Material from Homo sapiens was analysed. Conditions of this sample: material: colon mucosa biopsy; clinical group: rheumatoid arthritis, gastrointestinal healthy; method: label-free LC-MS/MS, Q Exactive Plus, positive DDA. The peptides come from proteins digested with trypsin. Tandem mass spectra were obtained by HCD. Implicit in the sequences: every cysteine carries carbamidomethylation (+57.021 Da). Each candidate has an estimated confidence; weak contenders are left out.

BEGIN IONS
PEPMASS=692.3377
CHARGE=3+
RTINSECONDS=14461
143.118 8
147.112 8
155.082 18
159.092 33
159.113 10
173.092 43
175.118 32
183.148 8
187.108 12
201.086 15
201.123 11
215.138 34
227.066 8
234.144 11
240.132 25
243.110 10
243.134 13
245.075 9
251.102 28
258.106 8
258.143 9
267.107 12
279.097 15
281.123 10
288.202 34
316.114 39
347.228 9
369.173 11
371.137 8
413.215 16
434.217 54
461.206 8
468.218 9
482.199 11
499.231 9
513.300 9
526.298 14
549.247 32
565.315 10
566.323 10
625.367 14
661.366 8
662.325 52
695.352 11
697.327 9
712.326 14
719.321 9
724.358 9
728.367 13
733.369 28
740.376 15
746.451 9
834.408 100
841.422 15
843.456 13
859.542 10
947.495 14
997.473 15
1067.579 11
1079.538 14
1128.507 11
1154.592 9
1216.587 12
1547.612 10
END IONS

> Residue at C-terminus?
Arginine, R.

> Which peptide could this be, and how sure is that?
#1 [Gln->pyro-Glu]-QKMQQLEQMLTALDQMR [99%]

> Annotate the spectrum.
834.408 y7 | 434.217 y3 | 662.325 y5 | 549.247 y4 | 175.118 y1 | 733.369 y6 | 240.132 b2 | 997.473 b8 | 740.376 b6 | 947.495 y8 | 1128.507 b9 | 482.199 b4-17 | 499.231 b4

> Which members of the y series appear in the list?
y1, y3, y4, y5, y6, y7 and y8.

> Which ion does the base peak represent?
Identity of m/z 834.408: y7 - the last 7 residues (TALDQMR), charge 1+.

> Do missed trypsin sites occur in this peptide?
missed=1; after K2.

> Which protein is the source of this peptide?
Signal transducer and activator of transcription 3 (STAT3, P40763), residues 198 to 214.